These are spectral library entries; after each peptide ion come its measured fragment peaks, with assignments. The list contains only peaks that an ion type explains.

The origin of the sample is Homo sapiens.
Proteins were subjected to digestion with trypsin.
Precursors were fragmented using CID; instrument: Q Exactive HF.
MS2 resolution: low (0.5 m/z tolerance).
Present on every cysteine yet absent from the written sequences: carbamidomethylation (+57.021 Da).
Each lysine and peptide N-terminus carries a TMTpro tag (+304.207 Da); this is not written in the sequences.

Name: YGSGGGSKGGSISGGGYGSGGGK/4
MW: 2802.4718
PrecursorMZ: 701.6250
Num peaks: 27
355.38 9 y5 2+
383.83 11 y6 2+
451.28 41 y1
468.23 11 b1
508.38 77 y2
509.36 13 y2 M+1
522.47 7 y9 2+
548.35 10 y3-NH3
565.32 100 y3
566.32 25 y3 M+1
594.37 16 y11 2+ or b3-H2O
612.38 8 b3
622.39 75 y4
623.35 25 y4 M+1
652.08 49 b8 2+
680.33 86 b9 2+
709.41 20 y5
752.58 17 b11 2+
766.37 81 y6
767.46 17 y6 M+1
809.16 94 b12 2+
843.56 10 b13-H2O 2+
852.66 33 b13 2+
909.59 24 b15 2+
938.12 39 b16 2+
1019.75 61 b17 2+
1048.23 17 b18 2+
Confidence in the match: near certain